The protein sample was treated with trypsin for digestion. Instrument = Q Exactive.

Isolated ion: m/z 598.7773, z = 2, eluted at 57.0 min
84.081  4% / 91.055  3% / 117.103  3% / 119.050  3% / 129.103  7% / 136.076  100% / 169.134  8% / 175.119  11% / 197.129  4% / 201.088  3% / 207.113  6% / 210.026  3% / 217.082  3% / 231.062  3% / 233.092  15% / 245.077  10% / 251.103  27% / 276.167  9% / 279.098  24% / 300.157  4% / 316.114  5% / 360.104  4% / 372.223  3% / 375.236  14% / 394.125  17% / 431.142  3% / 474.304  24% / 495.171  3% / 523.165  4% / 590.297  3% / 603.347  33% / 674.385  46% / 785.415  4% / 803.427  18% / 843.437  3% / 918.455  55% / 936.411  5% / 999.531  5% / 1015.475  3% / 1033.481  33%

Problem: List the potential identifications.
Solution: YDDEAEVVTR, very strong, 99%

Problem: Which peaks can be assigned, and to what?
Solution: [(175.119, "y1"), (276.167, "y2"), (375.236, "y3"), (474.304, "y4"), (603.347, "y5"), (674.385, "y6"), (803.427, "y7"), (918.455, "y8"), (1033.481, "y9"), (279.098, "b2"), (394.125, "b3"), (523.165, "b4"), (785.415, "y7-H2O"), (1015.475, "y9-H2O"), (251.103, "a2"), (495.171, "a4"), (201.088, "internal-EA"), (217.082, "internal-DE-CO"), (231.062, "internal-DD"), (245.077, "internal-DE"), (300.157, "internal-AEV"), (316.114, "internal-DEA"), (360.104, "internal-DDE"), (431.142, "internal-DDEA"), (136.076, "Y immonium")]

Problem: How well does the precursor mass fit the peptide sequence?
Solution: From the calculated m/z, 598.7751, an error of +3.6 ppm follows.

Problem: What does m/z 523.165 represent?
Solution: Peak m/z 523.165 -> b4: the first 4 residues (YDDE), charge 1+.

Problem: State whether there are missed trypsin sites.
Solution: Missed sites: 0.